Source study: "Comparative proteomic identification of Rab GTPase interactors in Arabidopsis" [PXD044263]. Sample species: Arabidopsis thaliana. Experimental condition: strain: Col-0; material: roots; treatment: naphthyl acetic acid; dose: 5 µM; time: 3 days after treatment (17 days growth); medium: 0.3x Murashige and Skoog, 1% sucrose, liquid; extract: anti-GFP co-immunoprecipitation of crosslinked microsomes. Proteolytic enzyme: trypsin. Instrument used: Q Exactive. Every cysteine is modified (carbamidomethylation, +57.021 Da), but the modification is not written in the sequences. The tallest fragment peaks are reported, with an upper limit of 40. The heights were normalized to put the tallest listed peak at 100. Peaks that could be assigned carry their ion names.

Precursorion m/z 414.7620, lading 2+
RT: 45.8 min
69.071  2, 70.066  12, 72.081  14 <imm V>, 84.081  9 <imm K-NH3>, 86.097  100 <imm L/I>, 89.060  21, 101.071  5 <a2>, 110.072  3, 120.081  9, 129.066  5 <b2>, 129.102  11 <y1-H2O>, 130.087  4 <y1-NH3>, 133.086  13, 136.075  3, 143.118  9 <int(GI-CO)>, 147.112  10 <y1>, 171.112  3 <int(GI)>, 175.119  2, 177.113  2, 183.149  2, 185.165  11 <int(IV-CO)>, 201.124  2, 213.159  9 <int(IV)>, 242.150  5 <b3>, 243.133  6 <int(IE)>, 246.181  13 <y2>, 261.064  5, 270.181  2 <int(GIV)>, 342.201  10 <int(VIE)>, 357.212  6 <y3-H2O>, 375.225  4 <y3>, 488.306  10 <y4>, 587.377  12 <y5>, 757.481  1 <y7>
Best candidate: AGIVIEVK - 99%
Modifications: none
Elemental formula: C38H69N9O11
Monoisotopic mass: 827.5117 Da
Intensity explained: 77%
Bonds covered: 7 of 7
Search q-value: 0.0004
Order not shown by the fragments: none